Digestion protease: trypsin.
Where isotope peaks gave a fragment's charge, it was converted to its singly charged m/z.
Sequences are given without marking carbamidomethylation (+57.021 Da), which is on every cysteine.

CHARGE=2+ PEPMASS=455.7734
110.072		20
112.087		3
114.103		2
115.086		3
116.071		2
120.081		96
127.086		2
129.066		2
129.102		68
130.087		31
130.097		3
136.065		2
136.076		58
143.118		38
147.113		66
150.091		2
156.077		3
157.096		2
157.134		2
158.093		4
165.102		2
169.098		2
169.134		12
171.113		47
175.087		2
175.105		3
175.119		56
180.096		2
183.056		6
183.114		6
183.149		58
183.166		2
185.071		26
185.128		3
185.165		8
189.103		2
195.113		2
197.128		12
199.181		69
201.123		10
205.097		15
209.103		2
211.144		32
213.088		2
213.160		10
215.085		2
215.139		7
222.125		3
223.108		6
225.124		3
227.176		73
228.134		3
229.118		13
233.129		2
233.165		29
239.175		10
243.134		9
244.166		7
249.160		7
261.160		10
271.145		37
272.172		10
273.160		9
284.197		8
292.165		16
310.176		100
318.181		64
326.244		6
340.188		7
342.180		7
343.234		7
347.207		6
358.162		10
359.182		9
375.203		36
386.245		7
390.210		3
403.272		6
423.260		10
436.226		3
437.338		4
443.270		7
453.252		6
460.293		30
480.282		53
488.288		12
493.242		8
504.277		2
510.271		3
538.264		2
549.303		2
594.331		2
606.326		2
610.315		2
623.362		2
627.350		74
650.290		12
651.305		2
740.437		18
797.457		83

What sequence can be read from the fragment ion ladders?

The neutral mass of the precursor (m/z 455.7734, 2+) is 909.532 Da.

y ladder (C-terminus first), start = water + proton (19.018):
y1 147.113: +128.095 = K
y2 310.176: +163.063 = Y
y3 423.260: +113.084 = L/I
y4 480.282: +57.022 = G
y5 627.350: +147.068 = F
y6 740.437: +113.087 = L/I
y7 797.457: +57.020 = G
Going from the last y ion to the whole peptide (MH+): 113.08 = L/I

Start at 1.007 (a proton) and follow the b series from the N-terminus:
b2 171.113: +170.106 = perhaps A + V, or G + L/I (order unknown)
b3 284.197: +113.084 = L/I
b5 488.288: +204.091 = perhaps F + G (order unknown)
MH+ - H2O - last b ion: 404.24 = a gap of unknown composition

Spectrum assigned to LGLFGLYK (calc. 909.532 Da). Caveat: nothing in these steps tells L from I.

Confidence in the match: 0.99
Labelled peaks: y1 = 147.113, y2 = 310.176, y3 = 423.260, y4 = 480.282, y5 = 627.350, y6 = 740.437, y7 = 797.457, b2 = 171.113, b3 = 284.197, b5 = 488.288, y1-H2O = 129.102, y1-NH3 = 130.087, y2-H2O = 292.165, a2 = 143.118, a5 = 460.293, internal-FG = 205.097, internal-LF-CO = 233.165, internal-LF = 261.160, internal-GLF = 318.181, internal-GLFG = 375.203, immonium F = 120.081, immonium Y = 136.076